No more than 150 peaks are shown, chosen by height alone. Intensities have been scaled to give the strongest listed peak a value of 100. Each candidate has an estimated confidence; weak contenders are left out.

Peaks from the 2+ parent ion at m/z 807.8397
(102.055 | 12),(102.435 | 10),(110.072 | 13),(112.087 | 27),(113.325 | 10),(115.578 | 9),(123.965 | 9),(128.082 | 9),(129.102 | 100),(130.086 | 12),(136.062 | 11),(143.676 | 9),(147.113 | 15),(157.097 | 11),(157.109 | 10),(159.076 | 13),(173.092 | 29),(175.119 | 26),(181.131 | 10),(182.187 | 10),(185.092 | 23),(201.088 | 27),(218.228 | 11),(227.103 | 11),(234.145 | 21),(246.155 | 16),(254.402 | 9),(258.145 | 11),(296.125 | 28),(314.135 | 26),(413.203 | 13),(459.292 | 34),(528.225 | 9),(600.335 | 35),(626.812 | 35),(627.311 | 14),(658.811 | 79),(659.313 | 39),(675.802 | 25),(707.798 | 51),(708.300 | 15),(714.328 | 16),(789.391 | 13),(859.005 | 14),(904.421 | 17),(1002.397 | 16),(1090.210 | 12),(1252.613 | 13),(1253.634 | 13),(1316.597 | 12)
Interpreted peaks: no ion series assigned
Best hit: no reliable match

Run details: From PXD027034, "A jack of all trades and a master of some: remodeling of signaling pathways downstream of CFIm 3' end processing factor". The sample comes from Homo sapiens. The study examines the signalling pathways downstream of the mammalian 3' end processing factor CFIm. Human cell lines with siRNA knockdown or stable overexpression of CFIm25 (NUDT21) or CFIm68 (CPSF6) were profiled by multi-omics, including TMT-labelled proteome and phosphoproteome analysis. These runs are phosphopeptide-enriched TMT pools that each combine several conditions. Conditions of this sample: material: cultured cells (cell line). For these measurements the instrument was Q Exactive HF.